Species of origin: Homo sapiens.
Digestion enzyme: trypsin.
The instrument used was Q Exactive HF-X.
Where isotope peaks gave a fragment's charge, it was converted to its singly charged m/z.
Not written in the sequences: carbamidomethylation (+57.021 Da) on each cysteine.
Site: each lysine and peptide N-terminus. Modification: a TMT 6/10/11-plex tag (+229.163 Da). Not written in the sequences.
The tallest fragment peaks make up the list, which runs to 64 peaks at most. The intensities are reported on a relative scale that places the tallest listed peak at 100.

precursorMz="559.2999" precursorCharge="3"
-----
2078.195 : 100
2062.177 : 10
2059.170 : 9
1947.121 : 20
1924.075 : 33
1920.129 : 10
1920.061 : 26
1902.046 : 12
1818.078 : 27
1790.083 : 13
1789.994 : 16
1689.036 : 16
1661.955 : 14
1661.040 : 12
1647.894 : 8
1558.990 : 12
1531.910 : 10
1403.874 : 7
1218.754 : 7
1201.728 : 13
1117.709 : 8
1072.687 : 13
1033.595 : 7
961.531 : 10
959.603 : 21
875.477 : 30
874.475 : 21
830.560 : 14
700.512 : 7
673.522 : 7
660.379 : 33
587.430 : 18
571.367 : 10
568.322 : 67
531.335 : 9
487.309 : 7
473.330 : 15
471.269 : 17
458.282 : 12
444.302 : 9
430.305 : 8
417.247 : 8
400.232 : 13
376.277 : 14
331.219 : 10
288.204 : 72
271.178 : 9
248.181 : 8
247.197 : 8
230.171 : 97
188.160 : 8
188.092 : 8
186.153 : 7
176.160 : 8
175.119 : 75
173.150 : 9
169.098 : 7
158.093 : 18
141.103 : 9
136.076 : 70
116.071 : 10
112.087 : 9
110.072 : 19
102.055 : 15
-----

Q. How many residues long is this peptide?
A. It has 14 residues.

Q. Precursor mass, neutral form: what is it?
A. 1674.878 Da = 3 × (m/z − 1.00728).

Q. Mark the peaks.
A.
imm E: 102.06
imm R-NH3: 112.09
imm Y: 136.08
y1-NH3+: 158.09
y1+: 175.12
tag ion: 230.17
b1+: 331.22
y4+: 400.23
b2+: 444.30
y5+: 471.27
b3+: 531.34
y6+: 568.32
b4+: 660.38
b6+: 874.48

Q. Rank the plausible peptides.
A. TLSEVDYAPAGPAR 99%

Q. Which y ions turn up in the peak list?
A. y1, y4, y5 and y6.

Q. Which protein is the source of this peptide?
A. Phosphatidylinositol 3,4,5-trisphosphate 5-phosphatase 2 (INPPL1, O15357), residues 1129 to 1142.